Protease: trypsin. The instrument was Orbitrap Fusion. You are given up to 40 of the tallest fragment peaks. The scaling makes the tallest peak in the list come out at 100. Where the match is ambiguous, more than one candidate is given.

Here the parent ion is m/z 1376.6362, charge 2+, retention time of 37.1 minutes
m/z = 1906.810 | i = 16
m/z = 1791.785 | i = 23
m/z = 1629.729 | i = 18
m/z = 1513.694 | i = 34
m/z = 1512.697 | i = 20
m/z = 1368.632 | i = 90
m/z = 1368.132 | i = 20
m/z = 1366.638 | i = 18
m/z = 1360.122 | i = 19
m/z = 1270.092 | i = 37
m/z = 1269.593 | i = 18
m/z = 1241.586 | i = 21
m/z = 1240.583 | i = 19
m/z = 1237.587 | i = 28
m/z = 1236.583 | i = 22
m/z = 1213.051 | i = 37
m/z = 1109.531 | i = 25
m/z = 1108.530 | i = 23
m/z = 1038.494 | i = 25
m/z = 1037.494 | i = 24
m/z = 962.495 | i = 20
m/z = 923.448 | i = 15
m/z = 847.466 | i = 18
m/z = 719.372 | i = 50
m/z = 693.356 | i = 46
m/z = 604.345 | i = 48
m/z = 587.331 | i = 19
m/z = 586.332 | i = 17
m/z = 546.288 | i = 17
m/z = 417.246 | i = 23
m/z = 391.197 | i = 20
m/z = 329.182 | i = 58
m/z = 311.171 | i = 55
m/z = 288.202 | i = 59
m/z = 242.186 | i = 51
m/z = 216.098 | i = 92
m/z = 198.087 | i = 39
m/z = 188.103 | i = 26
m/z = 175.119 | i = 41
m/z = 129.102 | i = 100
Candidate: NTLKFDKDYDFEQANTEFEELR
Reliability: 99%
Elemental formula: C122H178N30O43; Calculated mass: 2751.2664 Da; Precursor mass error: -3.1 ppm; Matched intensity: 71%; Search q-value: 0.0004; Residues whose order the peaks leave open: N1-T2, K4-F5, Y9-D10, F11-E12, T16-E17
Fragment ions:
216.098  b2
288.202  y2
329.182  b3
311.171  b3-H2O
242.186  int. LK
719.372  b6
604.345  b5
693.356  y5
175.119  y1
198.087  b2-H2O
1513.694  y12 iso1
1237.587  y10 iso1
188.103  a2
1109.531  y9 iso1
1038.494  y8 iso1
1037.494  y8
1108.530  y9
417.246  y3
1236.583  y10
1241.586  b10 iso1
1368.132  precursor-NH3++
962.495  b8
1512.697  y12
391.197  int. KFD
1240.583  b10
847.466  b7
546.288  y4
586.332  b5-H2O
923.448  y7